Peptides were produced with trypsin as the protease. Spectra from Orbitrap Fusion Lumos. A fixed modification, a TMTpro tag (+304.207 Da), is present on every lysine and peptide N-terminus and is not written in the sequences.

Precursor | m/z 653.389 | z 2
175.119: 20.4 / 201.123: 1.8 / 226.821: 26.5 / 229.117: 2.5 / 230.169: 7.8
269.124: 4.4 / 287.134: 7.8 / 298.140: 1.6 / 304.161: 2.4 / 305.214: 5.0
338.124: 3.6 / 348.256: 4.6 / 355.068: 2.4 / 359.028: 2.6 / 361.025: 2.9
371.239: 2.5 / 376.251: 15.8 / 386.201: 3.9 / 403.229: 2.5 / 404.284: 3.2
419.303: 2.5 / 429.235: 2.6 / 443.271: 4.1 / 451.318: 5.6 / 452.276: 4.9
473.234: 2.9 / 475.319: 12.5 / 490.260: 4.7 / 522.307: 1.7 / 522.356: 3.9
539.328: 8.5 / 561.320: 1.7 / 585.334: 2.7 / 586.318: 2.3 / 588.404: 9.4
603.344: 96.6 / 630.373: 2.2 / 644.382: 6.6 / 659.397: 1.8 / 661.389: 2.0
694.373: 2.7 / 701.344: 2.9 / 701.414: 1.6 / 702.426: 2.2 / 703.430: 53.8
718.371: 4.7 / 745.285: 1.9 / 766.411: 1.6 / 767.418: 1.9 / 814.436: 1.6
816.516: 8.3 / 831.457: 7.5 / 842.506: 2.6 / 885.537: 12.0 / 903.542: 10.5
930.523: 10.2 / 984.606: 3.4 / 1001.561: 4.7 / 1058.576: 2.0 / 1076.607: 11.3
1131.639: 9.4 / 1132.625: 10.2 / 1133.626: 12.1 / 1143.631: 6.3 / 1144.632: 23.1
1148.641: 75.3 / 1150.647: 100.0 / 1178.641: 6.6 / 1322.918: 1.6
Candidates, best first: {"AVLDISVER": "firm"}
Chemical formula: C51[13C]7H101N13[15N]2O18 | Monoisotopic mass: 1304.7625 Da | Backbone bonds with an ion: 8 of 8 | Precursor neutral mass: 1304.763 Da | Order taken from the database: none
Labelled peaks: 603.34 y5, 703.43 b4, 175.12 y1, 376.25 b1, 475.32 b2, 885.54 b6-H2O, 903.54 b6, 930.52 y8, 588.40 b3, 816.52 b5, 287.13 y2-NH3, 831.46 y7, 644.38 prec-H2O^2, 305.21 cleaved tag, 718.37 y6, 490.26 y4, 348.26 a1, 386.20 y3-NH3, 984.61 b7-H2O, 473.23 y4-NH3, 701.34 y6-NH3, 585.33 y5-H2O, 429.24 int. LDIS, 229.12 int. LD, 403.23 y3, 304.16 y2, 586.32 y5-NH3, 201.12 int. IS, 814.44 y7-NH3